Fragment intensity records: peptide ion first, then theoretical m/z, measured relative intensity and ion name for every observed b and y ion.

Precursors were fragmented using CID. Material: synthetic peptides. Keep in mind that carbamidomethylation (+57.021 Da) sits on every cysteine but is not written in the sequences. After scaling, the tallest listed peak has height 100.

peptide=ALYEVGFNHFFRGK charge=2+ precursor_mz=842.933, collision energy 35
348.192 8 b3
360.235 8 y3
453.241 5 y7 2+
477.234 11 b4
507.304 31 y4
516.251 5 b9 2+
526.775 14 y8 2+
555.286 6 y9 2+
576.303 5 b5
589.785 5 b10 2+
604.820 38 y10 2+
633.324 9 b6
654.372 41 y5
663.319 20 b11 2+
669.341 17 y11 2+
741.370 59 b12 2+
750.873 67 y12 2+
769.881 33 b13 2+
780.393 34 b7
791.431 62 y6
807.415 41 y13 2+
894.436 3 b8
905.474 38 y7
1031.495 28 b9
1052.542 28 y8
1109.564 100 y9
1178.563 22 b10
1208.632 31 y10
1325.631 9 b11
1337.675 12 y11
1481.732 27 b12
1500.738 8 y12

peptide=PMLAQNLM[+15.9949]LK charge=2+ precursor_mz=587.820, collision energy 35
229.101 34 b2
260.197 15 y2
342.185 28 b3
381.713 2 y6 2+
407.232 14 y3
413.222 15 b4
417.231 1 y7 2+
473.773 8 y8 2+
520.316 10 y4
539.293 16 y9 2+
541.280 16 b5
634.359 29 y5
655.323 5 b6
762.418 43 y6
768.407 8 b7
833.455 74 y7
915.443 16 b8
946.539 100 y8
1028.527 17 b9
1077.579 16 y9

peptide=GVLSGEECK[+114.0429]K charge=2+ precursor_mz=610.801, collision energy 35
270.181 7 b3
357.213 9 b4
389.251 5 y2
414.235 2 b5
432.698 6 y6 2+
476.214 35 y7 2+
532.756 100 y8 2+
543.277 3 b6
549.281 16 y3
582.290 8 y9 2+
672.320 5 b7
678.324 19 y4
807.367 11 y5
832.351 2 b8
864.388 43 y6
951.420 50 y7
1064.504 6 y8
1074.488 9 b9

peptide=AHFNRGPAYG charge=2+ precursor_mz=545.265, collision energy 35
209.103 27 b2
239.103 5 y2
356.172 12 b3
390.699 4 b7 2+
407.193 4 y4
426.217 47 b8 2+
464.214 3 y5
470.215 3 b4
507.749 100 b9 2+
509.746 23 y9 2+
620.315 3 y6
626.316 6 b5
683.337 4 b6
734.358 15 y7
851.427 8 b8
881.426 55 y8